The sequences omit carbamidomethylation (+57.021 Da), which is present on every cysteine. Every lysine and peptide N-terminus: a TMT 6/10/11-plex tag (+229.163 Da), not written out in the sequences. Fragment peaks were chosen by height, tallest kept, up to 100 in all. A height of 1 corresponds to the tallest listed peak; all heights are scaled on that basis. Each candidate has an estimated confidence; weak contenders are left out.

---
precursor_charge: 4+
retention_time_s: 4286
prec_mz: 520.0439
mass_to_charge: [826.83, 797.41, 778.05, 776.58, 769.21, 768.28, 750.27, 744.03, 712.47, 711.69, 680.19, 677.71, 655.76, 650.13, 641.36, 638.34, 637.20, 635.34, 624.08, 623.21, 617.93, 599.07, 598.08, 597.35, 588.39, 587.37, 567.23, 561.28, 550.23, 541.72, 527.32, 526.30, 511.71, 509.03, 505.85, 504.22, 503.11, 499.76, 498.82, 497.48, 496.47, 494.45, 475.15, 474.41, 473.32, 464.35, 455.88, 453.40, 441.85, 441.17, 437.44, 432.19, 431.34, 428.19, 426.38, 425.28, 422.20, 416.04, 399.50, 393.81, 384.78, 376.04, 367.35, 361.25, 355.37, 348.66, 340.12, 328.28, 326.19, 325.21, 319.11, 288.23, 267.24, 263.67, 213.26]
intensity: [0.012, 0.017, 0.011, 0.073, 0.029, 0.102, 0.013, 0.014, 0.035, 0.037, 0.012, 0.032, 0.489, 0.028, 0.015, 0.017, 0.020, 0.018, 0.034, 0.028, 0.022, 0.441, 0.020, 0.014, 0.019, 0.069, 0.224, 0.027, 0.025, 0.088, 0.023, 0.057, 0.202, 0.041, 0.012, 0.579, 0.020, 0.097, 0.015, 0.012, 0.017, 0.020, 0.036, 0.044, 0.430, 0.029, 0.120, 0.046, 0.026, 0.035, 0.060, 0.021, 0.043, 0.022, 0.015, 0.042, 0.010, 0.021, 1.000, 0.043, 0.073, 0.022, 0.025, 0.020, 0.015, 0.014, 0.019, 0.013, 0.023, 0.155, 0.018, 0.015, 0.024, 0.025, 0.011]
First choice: M(+15.99)SPYKDILETHLR
Estimated confidence: 0.99
Theoretical neutral mass: 2076.1443 Da | Precursor error: +1.0 ppm | Bonds covered: 7 of 12 | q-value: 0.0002 | Protein's organism: Homo sapiens | Observed mass: 2076.146 Da | Residues the ladder does not order: M1-S2, Y4-K5, L8-E9, H11-R13
Fragment annotation: 384.78 is y6^2+; 425.28 is y3; 426.38 is y3 13C; 464.35 is b2; 526.30 is y4; 527.32 is y4 13C; 541.72 is b5^2+; 561.28 is b3; 599.07 is b6^2+; 655.76 is b7^2+; 768.28 is y6; 769.21 is y6 13C; 776.58 is b9^2+

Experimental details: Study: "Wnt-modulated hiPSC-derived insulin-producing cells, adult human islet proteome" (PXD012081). The sample was sourced from Homo sapiens. Conditions of this sample: run type: fraction series; material: hiPSC-derived pancreatic endocrine cells and adult pancreatic islets (mixed in TMT pool); extract: basic pH reversed-phase peptide fraction. Proteins were digested with trypsin. Measured on Orbitrap Fusion (CID). Fragment m/z values are accurate only to about 0.5.